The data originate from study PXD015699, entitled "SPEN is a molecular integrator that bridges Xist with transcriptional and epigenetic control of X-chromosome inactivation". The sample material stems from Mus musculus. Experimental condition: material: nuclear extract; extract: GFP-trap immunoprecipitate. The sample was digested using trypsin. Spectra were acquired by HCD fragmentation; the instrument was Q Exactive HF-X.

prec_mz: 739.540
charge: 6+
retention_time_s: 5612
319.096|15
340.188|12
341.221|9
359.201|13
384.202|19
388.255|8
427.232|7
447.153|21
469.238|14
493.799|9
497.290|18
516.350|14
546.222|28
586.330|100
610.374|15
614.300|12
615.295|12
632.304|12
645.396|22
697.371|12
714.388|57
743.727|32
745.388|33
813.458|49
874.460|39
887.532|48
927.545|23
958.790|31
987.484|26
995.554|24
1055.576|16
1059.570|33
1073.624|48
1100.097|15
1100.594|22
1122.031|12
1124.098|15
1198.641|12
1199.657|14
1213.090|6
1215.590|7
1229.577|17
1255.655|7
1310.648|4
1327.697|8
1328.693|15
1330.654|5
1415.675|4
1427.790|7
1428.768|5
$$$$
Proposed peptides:
#1 MEPENKYLPELMAEKDSLDPSFTHAMQLLSVEIEKIQK - 0.60
Peak identities:
1073.624 y9
887.532 y7
958.790 b25³⁺
645.396 y5
1100.594 y19²⁺ M+1
1100.097 y19²⁺
516.350 y4
493.799 y8²⁺
388.255 y3